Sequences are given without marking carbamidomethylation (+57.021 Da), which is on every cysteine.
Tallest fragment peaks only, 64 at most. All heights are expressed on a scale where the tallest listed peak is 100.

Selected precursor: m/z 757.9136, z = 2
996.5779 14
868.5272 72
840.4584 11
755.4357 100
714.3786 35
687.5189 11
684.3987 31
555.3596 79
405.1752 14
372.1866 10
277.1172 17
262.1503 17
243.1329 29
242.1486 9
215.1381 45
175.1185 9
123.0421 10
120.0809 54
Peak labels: y7 at 755.44, y5 at 555.36, y8 at 868.53, imm(F) at 120.08, a2 at 215.14, y6 at 684.40, b2 at 243.13, internal-FE at 277.12, y9 at 996.58, internal-FEQ at 405.18, b3-H2O at 372.19, internal-QL at 242.15, y1 at 175.12
What it could be: {"EIFEQLAEPVIAR": "99%"}
Molecular formula: C69H111N17O21 | Mass error: -0.9 ppm | Matched intensity: 85% | Bonds covered: 7 of 12 | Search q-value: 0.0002 | Protein: Uncharacterized protein (CHLRE_16g677000v5, A0A2K3CVB0) | Position in protein: 275-287 | Neutral mass: 1513.813 Da | Residues whose order the peaks leave open: E1-I2, F3-E4, P9-A12

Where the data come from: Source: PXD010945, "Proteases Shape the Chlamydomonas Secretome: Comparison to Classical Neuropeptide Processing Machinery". The sample is from Chlamydomonas reinhardtii. Experimental condition: material: soluble secretome of mating gametes; extract: SDS-PAGE gel slice, tryptic digest. Proteins were proteolysed with trypsin. The data come from Orbitrap Fusion.